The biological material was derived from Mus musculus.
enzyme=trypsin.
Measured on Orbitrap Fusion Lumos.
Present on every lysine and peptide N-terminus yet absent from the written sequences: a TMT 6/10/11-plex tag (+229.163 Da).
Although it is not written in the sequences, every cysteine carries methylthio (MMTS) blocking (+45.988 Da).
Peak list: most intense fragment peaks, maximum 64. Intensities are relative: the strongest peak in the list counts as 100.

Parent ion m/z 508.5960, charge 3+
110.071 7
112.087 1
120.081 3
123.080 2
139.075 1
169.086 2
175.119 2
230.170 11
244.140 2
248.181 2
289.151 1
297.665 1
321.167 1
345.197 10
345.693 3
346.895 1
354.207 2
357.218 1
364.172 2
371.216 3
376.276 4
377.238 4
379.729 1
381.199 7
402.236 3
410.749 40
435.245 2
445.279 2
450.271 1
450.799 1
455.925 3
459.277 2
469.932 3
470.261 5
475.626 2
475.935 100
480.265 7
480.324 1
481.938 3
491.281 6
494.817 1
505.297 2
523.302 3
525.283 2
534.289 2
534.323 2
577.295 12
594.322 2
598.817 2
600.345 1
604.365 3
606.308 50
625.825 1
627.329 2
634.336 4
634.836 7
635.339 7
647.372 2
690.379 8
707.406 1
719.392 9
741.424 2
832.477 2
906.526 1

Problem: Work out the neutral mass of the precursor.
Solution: 1522.766 Da; that is (m/z − 1.00728) times 3.

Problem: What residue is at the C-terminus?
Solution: R, arginine.

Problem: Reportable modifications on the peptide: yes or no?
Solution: Yes. Modification(s): phosphorylation on S9.

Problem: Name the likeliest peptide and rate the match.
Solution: FNDILGRHS[Phospho]R
Reliability: near certain, 99%

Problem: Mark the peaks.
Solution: 175.119 is y1, 377.238 is b1, 491.281 is b2, 606.308 is b3, 719.392 is b4, 832.477 is b5, 523.302 is b7++, 244.140 is y2-H3PO4, 381.199 is y3-H3PO4, 594.322 is y5-H3PO4, 297.665 is y5-H3PO4++, 707.406 is y6-H3PO4, 354.207 is y6-H3PO4++, 410.749 is y7-H3PO4++, 525.283 is y9-H3PO4++, 475.935 is parent-H3PO4+++, 110.071 is immonium H, 112.087 is immonium R-NH3, 120.081 is immonium F, 230.170 is tag ion

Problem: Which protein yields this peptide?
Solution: Casein kinase II subunit alpha (Csnk2a1, Q60737), residues 269 to 278.

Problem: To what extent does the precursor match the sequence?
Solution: The calculated m/z equals 508.5942; accordingly, the error equals +3.5 ppm.

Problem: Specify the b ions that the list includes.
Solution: b1, b2, b3, b4, b5 and b7.

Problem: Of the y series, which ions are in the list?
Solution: y1.